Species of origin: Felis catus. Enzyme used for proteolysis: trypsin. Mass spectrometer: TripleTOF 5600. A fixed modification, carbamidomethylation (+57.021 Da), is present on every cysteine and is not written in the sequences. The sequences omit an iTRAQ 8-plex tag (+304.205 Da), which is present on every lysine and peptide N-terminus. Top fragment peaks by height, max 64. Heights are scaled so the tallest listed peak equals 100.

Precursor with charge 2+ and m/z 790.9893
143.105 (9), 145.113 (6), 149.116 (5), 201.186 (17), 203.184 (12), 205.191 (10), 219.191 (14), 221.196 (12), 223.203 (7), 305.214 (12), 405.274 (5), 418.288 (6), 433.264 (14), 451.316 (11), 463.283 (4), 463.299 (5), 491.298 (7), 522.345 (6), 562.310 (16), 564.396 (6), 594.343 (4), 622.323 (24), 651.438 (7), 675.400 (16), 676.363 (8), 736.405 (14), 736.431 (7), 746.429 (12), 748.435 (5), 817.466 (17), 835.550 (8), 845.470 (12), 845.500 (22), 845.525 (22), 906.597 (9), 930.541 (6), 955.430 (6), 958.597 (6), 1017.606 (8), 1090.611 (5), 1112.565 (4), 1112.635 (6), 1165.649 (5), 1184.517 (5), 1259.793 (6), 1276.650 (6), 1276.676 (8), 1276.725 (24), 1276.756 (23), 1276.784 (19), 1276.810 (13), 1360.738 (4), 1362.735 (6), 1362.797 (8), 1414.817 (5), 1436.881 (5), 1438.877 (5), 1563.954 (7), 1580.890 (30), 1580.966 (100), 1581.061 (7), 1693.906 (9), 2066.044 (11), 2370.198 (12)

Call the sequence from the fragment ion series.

The precursor at m/z 790.9893, charge 2+, has a neutral mass of 1579.964 Da.

y series, C-terminal residue first, counted from water plus a proton (19.018):
y1 451.316: +432.298 = K(+304.21)
y2 564.396: +113.080 = L/I
y3 651.438: +87.042 = S
y5 835.550: +184.112 = a gap that fits A + L/I (order open)
y6 906.597: +71.047 = A
The gap from the last y ion to the whole peptide (MH+) is 674.37, which corresponds to an unresolved gap

Beginning at a proton (1.007), read the b ions from the N-terminus:
b1 433.264: +432.257 = Q with the terminal +304.21
b2 562.310: +129.046 = E
b3 675.400: +113.090 = L/I
b4 746.429: +71.029 = A
b5 817.466: +71.037 = A
b6 930.541: +113.075 = L/I
Final b -> MH+ less water: 632.42 = an unresolved gap

The peptide that matches is QELAALSLK, with a calculated mass of 1579.976 Da. These steps cannot tell L from I.

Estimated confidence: 99%
Fragment annotation:
- a1, 405.274
- y5²⁺, 418.288
- b1, 433.264
- y1, 451.316
- b2, 562.310
- y2, 564.396
- y3, 651.438
- b3, 675.400
- b4, 746.429
- b5, 817.466
- y5, 835.550
- y6, 906.597
- b6, 930.541
- b7, 1017.606
- b8-H2O, 1112.635
- prec, 1580.966